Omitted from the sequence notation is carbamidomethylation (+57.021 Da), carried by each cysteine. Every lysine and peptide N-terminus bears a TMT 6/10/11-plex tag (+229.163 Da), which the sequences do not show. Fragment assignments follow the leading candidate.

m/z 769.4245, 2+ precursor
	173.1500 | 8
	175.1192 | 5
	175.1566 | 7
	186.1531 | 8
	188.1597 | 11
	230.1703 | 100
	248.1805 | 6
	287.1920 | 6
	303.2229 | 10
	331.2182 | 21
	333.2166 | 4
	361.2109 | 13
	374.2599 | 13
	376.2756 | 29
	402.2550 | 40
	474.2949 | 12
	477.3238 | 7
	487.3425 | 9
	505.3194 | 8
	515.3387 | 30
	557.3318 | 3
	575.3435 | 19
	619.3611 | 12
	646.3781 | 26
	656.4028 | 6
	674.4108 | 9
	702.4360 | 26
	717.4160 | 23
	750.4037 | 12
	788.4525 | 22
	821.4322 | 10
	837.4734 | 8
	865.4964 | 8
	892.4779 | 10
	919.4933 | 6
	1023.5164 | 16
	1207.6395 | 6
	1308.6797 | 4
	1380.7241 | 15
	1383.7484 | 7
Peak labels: 376.2756 y1, 505.3194 y2, 619.3611 y3, 750.4037 y4, 821.4322 y5, 892.4779 y6, 1023.5164 y7, 1207.6395 y9, 331.2182 b1, 402.2550 b2, 515.3387 b3, 646.3781 b4, 717.4160 b5, 788.4525 b6, 919.4933 b7, 303.2229 a1, 374.2599 a2, 487.3425 a3, 230.1703 intact tag
Possible sequences:
1) TAIMAAMNEK, 0.99
Molecular formula: C60[13C]8H118N14[15N]2O19S2; Precursor mass error: -4.2 ppm; Explained intensity: 68%; From protein: Stathmin (stmn1a, Q1RLQ1); Observed mass: 1536.834 Da; Stretches of unproven order: none
Apparently also in the isolation window: MLTVYPQTK, 2+, precursor 769.95. Ions: 474.2949 b2, 477.3238 y2, 575.3435 b3, 674.4108 b4, 702.4360 y4, 837.4734 b5, 865.4964 y5

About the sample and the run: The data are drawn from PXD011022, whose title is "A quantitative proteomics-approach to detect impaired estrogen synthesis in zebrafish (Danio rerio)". Sample organism: Danio rerio. The sample was digested using trypsin. MS used: Q Exactive.